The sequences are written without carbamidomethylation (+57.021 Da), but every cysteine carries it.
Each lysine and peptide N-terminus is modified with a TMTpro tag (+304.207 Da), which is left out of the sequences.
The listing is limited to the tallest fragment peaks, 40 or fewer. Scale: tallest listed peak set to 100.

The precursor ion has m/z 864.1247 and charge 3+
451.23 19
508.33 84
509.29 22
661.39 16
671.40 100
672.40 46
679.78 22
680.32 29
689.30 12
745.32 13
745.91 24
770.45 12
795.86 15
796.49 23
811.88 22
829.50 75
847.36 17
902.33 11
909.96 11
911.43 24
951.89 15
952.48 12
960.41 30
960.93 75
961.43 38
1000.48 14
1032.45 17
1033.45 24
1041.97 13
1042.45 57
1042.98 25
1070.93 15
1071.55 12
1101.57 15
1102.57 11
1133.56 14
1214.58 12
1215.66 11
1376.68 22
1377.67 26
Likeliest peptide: DQIWNATGSVLTDDVYGK (0.99)
Molecular formula: C103[13C]14H182N24[15N]4O37 | Calculated mass: 2589.3572 Da | Error: -1.9 ppm | Intensity explained: 74% | Bonds covered: 12 of 17 | Protein match: Pyrrolo-quinoline quinone repeat domain-containing protein (KY5_3345c, A0A291QA52) | Organism: Streptomyces formicae | Observed mass: 2589.352 Da | Residues whose order the peaks leave open: D1-I3, G8-V10
Assignments:
451.23 19 y1
508.33 84 y2
509.29 22 y2 iso1
661.39 16 b3
671.40 100 y3
672.40 46 y3 iso1
679.78 22 b10-H2O^2
680.32 29 none
689.30 12 b10^2
745.32 13 b11^2
745.91 24 none
770.45 12 y4
795.86 15 b12^2
796.49 23 none
811.88 22 none
829.50 75 b4-H2O
847.36 17 b4
902.33 11 none
909.96 11 none
911.43 24 b14^2
951.89 15 none
952.48 12 none
960.41 30 none
960.93 75 b15^2
961.43 38 b5
1000.48 14 y6
1032.45 17 b6
1033.45 24 none
1041.97 13 none
1042.45 57 b16^2
1042.98 25 none
1070.93 15 b17^2
1071.55 12 none
1101.57 15 y7
1102.57 11 y7 iso1
1133.56 14 b7
1214.58 12 y8
1215.66 11 y8 iso1
1376.68 22 b10
1377.67 26 none

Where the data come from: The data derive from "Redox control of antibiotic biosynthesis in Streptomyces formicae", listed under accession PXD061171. The sample comes from Streptomyces formicae. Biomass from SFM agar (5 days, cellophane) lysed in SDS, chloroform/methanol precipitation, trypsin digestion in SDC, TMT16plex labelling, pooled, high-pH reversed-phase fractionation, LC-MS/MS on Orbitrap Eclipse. Proteins were subjected to digestion with trypsin. How were the spectra acquired? On Orbitrap Eclipse, using CID. The fragment scans are low resolution (about ±0.5 m/z).